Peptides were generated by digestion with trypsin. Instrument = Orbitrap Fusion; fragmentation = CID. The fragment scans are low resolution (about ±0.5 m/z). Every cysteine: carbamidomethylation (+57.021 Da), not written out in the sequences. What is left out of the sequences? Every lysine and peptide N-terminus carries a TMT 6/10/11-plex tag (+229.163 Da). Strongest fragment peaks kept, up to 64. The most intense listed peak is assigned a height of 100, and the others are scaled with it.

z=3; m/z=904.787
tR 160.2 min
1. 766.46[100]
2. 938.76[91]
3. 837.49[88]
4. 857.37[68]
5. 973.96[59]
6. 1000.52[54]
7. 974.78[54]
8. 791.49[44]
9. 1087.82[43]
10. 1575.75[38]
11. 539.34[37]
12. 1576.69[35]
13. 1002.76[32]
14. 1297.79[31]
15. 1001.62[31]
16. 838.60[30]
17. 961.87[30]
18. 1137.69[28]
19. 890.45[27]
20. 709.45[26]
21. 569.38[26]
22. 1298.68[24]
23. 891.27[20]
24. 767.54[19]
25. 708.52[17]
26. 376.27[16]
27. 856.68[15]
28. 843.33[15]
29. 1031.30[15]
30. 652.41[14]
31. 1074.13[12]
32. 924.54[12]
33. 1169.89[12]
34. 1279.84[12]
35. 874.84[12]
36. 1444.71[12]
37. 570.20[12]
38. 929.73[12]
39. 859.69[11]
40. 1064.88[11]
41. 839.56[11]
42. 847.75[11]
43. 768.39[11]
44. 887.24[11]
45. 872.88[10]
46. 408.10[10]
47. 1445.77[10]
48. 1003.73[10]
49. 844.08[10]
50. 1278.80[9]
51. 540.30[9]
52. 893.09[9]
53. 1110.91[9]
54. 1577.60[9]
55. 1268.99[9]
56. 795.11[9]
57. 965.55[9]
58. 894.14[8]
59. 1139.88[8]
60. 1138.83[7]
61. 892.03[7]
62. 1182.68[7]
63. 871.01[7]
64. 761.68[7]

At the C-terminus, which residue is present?
It is lysine (K).

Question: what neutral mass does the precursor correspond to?
Using (m/z − 1.00728) × 3, the mass is 2711.339 Da.

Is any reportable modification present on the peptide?
No, none to report.

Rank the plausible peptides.
EVAFDVYEDFMHYAGGIYK (99%)

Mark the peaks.
y_1 at 376.27; y_2 at 539.34; y_2 13C at 540.30; y_8²⁺ at 569.38; y_3 at 652.41; y_10²⁺ at 708.52; y_4 at 709.45; y_5 at 766.46; y_5 13C at 767.54; b_5 at 791.49; y_6 at 837.49; y_6 13C at 838.60; b_12²⁺ at 857.37; b_6 at 890.45; b_6 13C at 891.27; b_13²⁺ at 938.76; y_14²⁺ at 961.87; b_14²⁺ at 973.96; y_7 at 1000.52; y_7 13C at 1001.62; b_15²⁺ at 1002.76; b_16²⁺ at 1031.30; b_17²⁺ at 1087.82; y_8 at 1137.69; y_8 13C at 1138.83; b_8 at 1182.68; b_10 at 1444.71; b_10 13C at 1445.77; b_11 at 1575.75; b_11 13C at 1576.69

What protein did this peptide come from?
Gut-specific cysteine proteinase (PAPYR_6315, A0ABQ8UFJ1), residues 209 to 227.

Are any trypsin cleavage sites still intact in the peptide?
It has none.

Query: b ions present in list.
b5, b6, b8, b10, b11, b12, b13, b14, b15, b16 and b17.

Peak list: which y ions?
y1, y2, y3, y4, y5, y6, y7, y8, y10 and y14.